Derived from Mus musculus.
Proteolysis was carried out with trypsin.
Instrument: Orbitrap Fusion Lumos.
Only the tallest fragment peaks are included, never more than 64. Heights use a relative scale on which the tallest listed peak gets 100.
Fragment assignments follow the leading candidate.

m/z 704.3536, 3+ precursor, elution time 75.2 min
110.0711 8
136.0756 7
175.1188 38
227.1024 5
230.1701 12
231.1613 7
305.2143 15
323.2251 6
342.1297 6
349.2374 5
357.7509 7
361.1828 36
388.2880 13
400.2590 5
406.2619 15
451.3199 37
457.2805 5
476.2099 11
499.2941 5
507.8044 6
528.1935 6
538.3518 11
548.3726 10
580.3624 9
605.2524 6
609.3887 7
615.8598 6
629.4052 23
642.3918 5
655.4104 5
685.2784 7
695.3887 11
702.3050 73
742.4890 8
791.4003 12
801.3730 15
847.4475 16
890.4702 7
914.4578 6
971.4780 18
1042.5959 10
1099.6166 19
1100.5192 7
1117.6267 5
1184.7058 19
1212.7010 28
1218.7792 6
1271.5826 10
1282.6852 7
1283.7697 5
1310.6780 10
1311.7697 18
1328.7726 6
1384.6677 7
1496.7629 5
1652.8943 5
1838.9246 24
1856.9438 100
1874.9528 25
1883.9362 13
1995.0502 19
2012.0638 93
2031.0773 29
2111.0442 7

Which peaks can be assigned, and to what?
mz,ion
702.31,y6
175.12,y1
361.18,y3
1212.70,b9-H3PO4
629.41,b3-H3PO4
1099.62,b8-H3PO4
1311.77,b10-H3PO4
971.48,y9
305.21,cleaved tag
801.37,y7
476.21,y4
1271.58,y12
1310.68,b9
1042.60,b7-H3PO4
742.49,b4-H3PO4
685.28,y6-NH3
1282.69,a9
1100.52,y10
1384.67,y13
2111.04,precursor
231.16,b1++
342.13,int(PED)
605.25,y5
914.46,y8
528.19,int(PEDAD)
400.26,b5-H3PO4++
457.28,b6-H3PO4++
227.10,int(PE)
1652.89,b13-H3PO4

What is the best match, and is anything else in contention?
[TMTpro]-RVS[Phospho]LGNEGLVPEDADR
Estimated probability: 0.99

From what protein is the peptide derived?
Protein SLX4IP (Slx4ip, Q9D7Y9), residues 307 to 322.

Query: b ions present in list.
b1 and b9.

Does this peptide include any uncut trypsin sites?
Missed cleavage count: 1; located after R1.